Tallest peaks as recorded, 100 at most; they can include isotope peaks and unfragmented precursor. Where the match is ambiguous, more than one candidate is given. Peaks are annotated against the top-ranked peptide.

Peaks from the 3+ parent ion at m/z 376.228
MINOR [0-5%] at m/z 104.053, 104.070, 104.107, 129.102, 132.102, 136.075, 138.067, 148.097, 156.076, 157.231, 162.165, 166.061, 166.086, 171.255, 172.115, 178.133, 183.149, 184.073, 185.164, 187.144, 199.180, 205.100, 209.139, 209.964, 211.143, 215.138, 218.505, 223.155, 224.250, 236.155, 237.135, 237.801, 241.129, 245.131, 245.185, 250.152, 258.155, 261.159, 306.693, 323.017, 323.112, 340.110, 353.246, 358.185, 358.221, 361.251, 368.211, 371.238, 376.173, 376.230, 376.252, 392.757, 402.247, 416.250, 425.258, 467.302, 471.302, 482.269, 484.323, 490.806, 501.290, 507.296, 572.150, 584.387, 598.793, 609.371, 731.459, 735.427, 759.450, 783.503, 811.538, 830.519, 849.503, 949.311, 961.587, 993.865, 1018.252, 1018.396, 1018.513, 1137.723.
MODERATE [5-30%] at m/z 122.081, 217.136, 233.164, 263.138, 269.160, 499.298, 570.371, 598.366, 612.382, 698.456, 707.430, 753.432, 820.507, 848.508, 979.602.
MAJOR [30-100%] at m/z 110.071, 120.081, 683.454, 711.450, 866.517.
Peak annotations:
mz,ion
166.086,y1
258.155,y4^2
507.296,y8^2
215.138,b2
371.238,b3
499.298,b4
250.152,b4^2
612.382,b5
306.693,b5^2
711.450,b6
848.508,b7
961.587,b8
482.269,b4-NH3
187.144,a2
471.302,a4
584.387,a5
683.454,a6
376.230,parent^3
110.071,immonium H
120.081,immonium F
Top hit: LTRQLVHIF 95%
Mods: none | Elemental formula: C53H87N15O12 | Monoisotopic mass: 1125.6659 Da | Intensity explained: 45% | Backbone bonds with an ion: 8 of 8 | Source protein: Importin-13 (IPO13, O94829) | Position in protein: 746-754 | Order not shown by the fragments: none
Apparently also in the isolation window: FLTRLQVHL [z=3] - y1 132.102, b2 261.159, y2 269.160, y5 609.371, b6 759.450, y7 866.517, y8 979.602

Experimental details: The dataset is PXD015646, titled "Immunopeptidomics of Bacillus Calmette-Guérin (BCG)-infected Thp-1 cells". Conditions of this sample: organism: Homo sapiens infected with Mycobacterium bovis BCG; strain: THP-1; material: macrophage-like cells (PMA-differentiated); treatment: infection with BCG-GFP; extract: HLA class I-bound peptides (W6/32 immunoprecipitation); fraction: pooled odd HPLC fractions. No protease digestion was performed before the peptides were measured. Acquisition was done on Orbitrap Fusion Lumos.